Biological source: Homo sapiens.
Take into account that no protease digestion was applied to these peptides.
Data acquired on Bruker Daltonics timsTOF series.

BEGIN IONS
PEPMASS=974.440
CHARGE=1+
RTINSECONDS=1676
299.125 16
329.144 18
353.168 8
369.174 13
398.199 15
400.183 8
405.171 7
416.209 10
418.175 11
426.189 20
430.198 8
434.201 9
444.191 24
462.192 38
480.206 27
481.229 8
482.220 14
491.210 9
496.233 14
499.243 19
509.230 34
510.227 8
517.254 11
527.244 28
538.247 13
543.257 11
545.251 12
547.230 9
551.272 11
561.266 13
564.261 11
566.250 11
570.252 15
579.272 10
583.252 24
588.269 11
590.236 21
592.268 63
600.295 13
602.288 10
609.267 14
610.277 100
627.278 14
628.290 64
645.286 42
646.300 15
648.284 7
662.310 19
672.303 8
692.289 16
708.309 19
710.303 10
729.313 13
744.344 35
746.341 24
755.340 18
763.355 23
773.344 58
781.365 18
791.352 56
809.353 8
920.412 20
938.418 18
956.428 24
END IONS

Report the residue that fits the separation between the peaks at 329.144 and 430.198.
The residue mass of threonine (T) is 101.048, which matches the gap of 101.054.

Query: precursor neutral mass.
It is 973.433 Da, since (m/z − 1.00728) × 1 gives that value.

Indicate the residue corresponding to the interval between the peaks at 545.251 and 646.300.
Gap 101.049: threonine (T), residue mass 101.048.

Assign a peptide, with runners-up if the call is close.
ETVGGTTYF
P(correct): 99%
Other candidates: none

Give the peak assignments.
329.144 y(2)
369.174 b(4)-H2O
416.209 a(5)
426.189 b(5)-H2O
430.198 y(3)
444.191 b(5)
517.254 a(6)
527.244 b(6)-H2O
545.251 b(6)
570.252 y(5)-H2O
588.269 y(5)
627.278 y(6)-H2O
628.290 b(7)-H2O
645.286 y(6)
646.300 b(7)
744.344 y(7)
781.365 a(8)
791.352 b(8)-H2O
809.353 b(8)
956.428 precursor-H2O

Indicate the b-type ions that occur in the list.
b5, b6, b7 and b8.

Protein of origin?
PAN2-PAN3 deadenylation complex subunit PAN3 (PAN3, Q58A45), residues 396 to 404.

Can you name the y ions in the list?
y2, y3, y5, y6 and y7.

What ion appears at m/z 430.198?
m/z 430.198 is assigned as y(3), that is, the last 3 residues (TYF), charge 1+.